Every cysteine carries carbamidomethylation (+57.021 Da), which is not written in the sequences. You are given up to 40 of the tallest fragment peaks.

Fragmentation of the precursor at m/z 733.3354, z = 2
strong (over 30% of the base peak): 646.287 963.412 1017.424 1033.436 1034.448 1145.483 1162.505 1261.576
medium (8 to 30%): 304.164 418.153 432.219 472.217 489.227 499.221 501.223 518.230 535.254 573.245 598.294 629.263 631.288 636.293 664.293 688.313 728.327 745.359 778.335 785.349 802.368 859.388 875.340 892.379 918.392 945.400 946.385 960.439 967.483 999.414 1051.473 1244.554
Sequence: SSEGGVFNNAAQVW
Chance of being right: 0.99
Molecular formula: C64H92N18O22 | Calculated monoisotopic mass: 1464.6634 Da | Precursor mass error: -4.8 ppm | Bond coverage: 8 of 13 | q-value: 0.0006 | Peptide ends: one end was not made by the enzyme
Peaks accounted for:
304.164	y2
418.153	b5
432.219	y3
636.293	a7
646.287	b7-H2O
664.293	b7
778.335	b8
785.349	y7-NH3
875.340	b9-NH3
892.379	b9
945.400	b10-H2O
946.385	b10-NH3
963.412	b10
1017.424	b11-NH3
1034.448	b11
1145.483	b12-NH3
1162.505	b12
1244.554	b13-NH3
1261.576	b13

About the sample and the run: Proteolysis: trypsin. What were the spectra measured on? timsTOF Pro.